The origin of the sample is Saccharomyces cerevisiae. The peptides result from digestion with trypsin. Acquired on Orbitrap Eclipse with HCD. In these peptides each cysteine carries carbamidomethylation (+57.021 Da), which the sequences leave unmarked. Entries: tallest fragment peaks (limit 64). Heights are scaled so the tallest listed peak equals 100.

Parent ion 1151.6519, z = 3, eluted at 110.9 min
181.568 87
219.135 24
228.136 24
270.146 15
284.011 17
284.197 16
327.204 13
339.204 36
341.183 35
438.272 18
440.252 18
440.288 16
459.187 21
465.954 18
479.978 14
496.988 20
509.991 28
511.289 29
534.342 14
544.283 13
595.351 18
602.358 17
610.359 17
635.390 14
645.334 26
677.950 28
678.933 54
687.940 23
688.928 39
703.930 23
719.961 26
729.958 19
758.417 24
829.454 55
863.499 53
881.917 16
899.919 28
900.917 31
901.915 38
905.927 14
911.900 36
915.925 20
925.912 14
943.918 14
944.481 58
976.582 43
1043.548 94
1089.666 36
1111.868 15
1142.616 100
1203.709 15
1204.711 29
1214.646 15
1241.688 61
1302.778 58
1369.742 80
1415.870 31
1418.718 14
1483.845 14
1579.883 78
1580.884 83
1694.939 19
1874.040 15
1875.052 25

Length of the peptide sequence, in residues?
Residues: 31.

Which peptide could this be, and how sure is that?
  IIK(ac)HTLDIINVLTDQNPIQVVVDAITNTGPR: 99%

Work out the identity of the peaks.
internal IN (228.136) | internal IK(ac) (284.197) | internal INV (327.204) | internal PIQ (339.204) | internal PIQV (438.272) | internal IINV (440.288) | internal TDQN (459.187) | b4 (534.342) | y5 (544.283) | b10^2 (602.358) | b5 (635.390) | y6 (645.334) | y7 (758.417) | y8 (829.454) | b7 (863.499) | y9 (944.481) | b8 (976.582) | y10 (1043.548) | b9 (1089.666) | y11 (1142.616) | b10 (1203.709) | y12 (1241.688) | b11 (1302.778) | y13 (1369.742) | b12 (1415.870) | y15 (1579.883) | y15 M+1 (1580.884) | b16 (1874.040) | b16 M+1 (1875.052)

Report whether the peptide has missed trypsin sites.
None were missed.

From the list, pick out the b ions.
b4, b5, b7, b8, b9, b10, b11, b12 and b16.

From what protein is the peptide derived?
Small ribosomal subunit protein uS7 (RPS5, P26783), residues 113 to 143.